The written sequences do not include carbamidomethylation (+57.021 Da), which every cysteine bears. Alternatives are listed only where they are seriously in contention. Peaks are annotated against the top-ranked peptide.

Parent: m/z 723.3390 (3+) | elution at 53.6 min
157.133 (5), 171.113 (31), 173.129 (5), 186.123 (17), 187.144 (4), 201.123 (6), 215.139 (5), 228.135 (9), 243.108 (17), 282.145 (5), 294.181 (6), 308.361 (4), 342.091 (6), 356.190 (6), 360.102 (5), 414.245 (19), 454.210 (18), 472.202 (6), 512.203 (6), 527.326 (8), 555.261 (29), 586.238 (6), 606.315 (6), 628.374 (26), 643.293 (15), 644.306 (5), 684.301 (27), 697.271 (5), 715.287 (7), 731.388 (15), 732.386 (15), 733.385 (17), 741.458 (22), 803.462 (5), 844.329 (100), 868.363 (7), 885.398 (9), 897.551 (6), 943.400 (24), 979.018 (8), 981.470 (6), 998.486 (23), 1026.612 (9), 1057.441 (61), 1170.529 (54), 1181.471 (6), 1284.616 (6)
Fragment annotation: 294.181 (y2 +FK), 454.210 (y3 +C), 555.261 (y4 +T), 684.301 (y5 +E), 844.329 (y6 +C), 943.400 (y7 +V), 472.202 (y7++), 1057.441 (y8 +N), 1170.529 (y9 +I), 171.113 (b2 +GI), 643.293 (b6), 885.398 (b8 +NQ), 998.486 (b9 +I), 282.145 (b3-H2O), 512.203 (b5-H2O), 868.363 (b8-NH3), 228.135 (LN internal), 243.108 (NQ internal), 342.091 (EDD-H2O internal), 356.190 (LNQ internal), 360.102 (EDD internal)
Top candidate: GIEDDLNQIINVCETCFK - near certain, 99%
Modifications: only the fixed ones
Chemical formula: C91H146N24O33S2
Explained intensity: 66%
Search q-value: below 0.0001
From protein: Eukaryotic translation initiation factor 3 subunit M (NEZAVI_LOCUS5702, A0A9P0H456)
Organism: Nezara viridula
Neutral mass: 2166.995 Da
Residues the ladder does not order: G1-I2, E3-L6, N7-Q8, F17-K18

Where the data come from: Taxon: Nezara viridula. Salivary glands from four mature females dissected, crushed and sonicated in extraction buffer; reduced, alkylated, cleaned up with a 2D Clean-Up Kit, digested in solution with trypsin; LC-MS/MS on Q Exactive Plus, positive ion mode. Sample conditions: material: salivary glands; sex and stage: mature female; extract: soluble protein extract, trypsin digest. Proteins were digested with trypsin. Data acquired on Q Exactive Plus.